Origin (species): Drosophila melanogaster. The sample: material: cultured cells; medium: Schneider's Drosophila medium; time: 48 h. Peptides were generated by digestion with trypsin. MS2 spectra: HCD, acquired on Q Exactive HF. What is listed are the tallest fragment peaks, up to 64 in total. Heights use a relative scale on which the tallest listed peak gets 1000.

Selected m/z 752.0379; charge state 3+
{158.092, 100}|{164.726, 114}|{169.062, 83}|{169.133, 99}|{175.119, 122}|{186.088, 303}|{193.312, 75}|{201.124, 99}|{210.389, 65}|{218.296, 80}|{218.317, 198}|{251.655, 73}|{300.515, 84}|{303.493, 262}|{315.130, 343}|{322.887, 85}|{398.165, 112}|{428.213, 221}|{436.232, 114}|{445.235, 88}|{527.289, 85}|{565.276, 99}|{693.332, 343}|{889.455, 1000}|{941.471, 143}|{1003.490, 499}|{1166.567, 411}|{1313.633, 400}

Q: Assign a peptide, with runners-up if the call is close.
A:
  NAEIVSGGNVFYNPVQEFNR 0.99

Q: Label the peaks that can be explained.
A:
158.092 a2
169.062 b2-NH3
175.119 y1
186.088 b2
315.130 b3
428.213 b4
436.232 y3
445.235 y7^2+
527.289 b5
565.276 y4
693.332 y5
889.455 y7
941.471 b10
1003.490 y8
1166.567 y9
1313.633 y10

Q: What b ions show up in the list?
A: b2, b3, b4, b5 and b10.

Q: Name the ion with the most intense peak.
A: The ion y7 accounts for m/z 889.455: the last 7 residues (PVQEFNR), charge 1+.

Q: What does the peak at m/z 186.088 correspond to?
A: m/z 186.088 is identified as b2, representing the first 2 residues (NA), charge 1+.

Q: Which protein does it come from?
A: tRNA (guanine(26)-N(2))-dimethyltransferase (Trm1, Q9VK89), residues 24 to 43.